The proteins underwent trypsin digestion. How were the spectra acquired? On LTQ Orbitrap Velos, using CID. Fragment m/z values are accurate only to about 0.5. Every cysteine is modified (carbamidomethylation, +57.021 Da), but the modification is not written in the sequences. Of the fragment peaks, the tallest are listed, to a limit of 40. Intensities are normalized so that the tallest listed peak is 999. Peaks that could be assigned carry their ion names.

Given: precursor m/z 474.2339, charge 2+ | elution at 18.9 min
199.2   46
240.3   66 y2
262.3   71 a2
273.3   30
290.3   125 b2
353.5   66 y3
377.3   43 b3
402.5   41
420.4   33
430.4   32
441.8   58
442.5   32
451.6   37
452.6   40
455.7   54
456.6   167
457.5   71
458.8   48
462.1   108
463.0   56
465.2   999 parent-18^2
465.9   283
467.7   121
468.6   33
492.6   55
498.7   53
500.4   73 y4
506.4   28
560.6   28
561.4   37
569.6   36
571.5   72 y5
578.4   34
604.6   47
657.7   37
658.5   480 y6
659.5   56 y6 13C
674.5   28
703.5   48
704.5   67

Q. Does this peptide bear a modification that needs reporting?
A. Yes - a heavy SILAC label on K8.

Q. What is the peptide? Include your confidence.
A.
1. CESAFLSK[+6.0201], confident

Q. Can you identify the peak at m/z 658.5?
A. That's y6 at m/z 658.5, in other words the last 6 residues (SAFLSK), charge 1+.

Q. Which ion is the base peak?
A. The peak at m/z 465.2 comes from parent-18^2, that is, the whole peptide after loss of water.

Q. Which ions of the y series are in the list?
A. y2, y3, y4, y5 and y6.

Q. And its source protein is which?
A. Large ribosomal subunit protein eL24 (RPL24, P83731), residues 36 to 43.